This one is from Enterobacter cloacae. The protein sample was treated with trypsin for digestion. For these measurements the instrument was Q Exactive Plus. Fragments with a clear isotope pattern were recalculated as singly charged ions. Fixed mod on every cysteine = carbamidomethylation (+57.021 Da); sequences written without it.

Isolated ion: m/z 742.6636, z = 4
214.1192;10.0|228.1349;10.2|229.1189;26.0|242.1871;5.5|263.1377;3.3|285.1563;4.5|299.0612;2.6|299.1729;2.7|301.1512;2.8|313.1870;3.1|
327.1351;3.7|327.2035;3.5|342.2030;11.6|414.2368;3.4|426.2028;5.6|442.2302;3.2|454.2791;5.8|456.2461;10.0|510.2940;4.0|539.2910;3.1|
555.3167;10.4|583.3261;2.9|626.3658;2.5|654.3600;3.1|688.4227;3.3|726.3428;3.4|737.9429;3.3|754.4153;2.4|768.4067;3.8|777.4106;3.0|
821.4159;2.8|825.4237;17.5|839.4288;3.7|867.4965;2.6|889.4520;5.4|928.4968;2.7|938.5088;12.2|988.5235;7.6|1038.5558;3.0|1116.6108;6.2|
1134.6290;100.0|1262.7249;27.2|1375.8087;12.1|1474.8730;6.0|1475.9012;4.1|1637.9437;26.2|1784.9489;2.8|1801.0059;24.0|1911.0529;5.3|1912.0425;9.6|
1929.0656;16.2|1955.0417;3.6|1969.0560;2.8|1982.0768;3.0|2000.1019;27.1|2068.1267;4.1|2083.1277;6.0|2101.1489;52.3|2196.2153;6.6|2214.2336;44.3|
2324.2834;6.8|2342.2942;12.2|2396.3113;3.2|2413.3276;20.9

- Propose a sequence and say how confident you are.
  1. DLINVAQLTAQYYVLKPVLGNAEHAVK: 0.99

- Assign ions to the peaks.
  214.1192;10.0 internal-NV|228.1349;10.2 internal-IN|229.1189;26.0 b(2)|242.1871;5.5 internal-LK|263.1377;3.3 internal-YV|285.1563;4.5 internal-NVA|299.0612;2.6 n/a|299.1729;2.7 internal-VAQ|301.1512;2.8 internal-TAQ|313.1870;3.1 internal-AQL|
327.1351;3.7 internal-YY|327.2035;3.5 internal-INV|342.2030;11.6 b(3)|414.2368;3.4 internal-AQLT|426.2028;5.6 internal-YYV|442.2302;3.2 n/a|454.2791;5.8 y(4)|456.2461;10.0 b(4)|510.2940;4.0 n/a|539.2910;3.1 internal-YYVL|
555.3167;10.4 b(5)|583.3261;2.9 y(5)|626.3658;2.5 n/a|654.3600;3.1 y(6)|688.4227;3.3 n/a|726.3428;3.4 n/a|737.9429;3.3 y(14)^2|754.4153;2.4 b(7)|768.4067;3.8 y(7)|777.4106;3.0 n/a|
821.4159;2.8 n/a|825.4237;17.5 y(8)|839.4288;3.7 n/a|867.4965;2.6 b(8)|889.4520;5.4 n/a|928.4968;2.7 n/a|938.5088;12.2 y(9)|988.5235;7.6 n/a|1038.5558;3.0 n/a|1116.6108;6.2 y(11)-18|
1134.6290;100.0 y(11)|1262.7249;27.2 y(12)|1375.8087;12.1 y(13)|1474.8730;6.0 y(14)|1475.9012;4.1 n/a|1637.9437;26.2 y(15)|1784.9489;2.8 n/a|1801.0059;24.0 y(16)|1911.0529;5.3 y(17)-18|1912.0425;9.6 y(17)-17|
1929.0656;16.2 y(17)|1955.0417;3.6 n/a|1969.0560;2.8 n/a|1982.0768;3.0 y(18)-18|2000.1019;27.1 y(18)|2068.1267;4.1 n/a|2083.1277;6.0 y(19)-18|2101.1489;52.3 y(19)|2196.2153;6.6 y(20)-18|2214.2336;44.3 y(20)|
2324.2834;6.8 y(21)-18|2342.2942;12.2 y(21)|2396.3113;3.2 y(22)-17|2413.3276;20.9 y(22)

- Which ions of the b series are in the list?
  b2, b3, b4, b5, b7 and b8.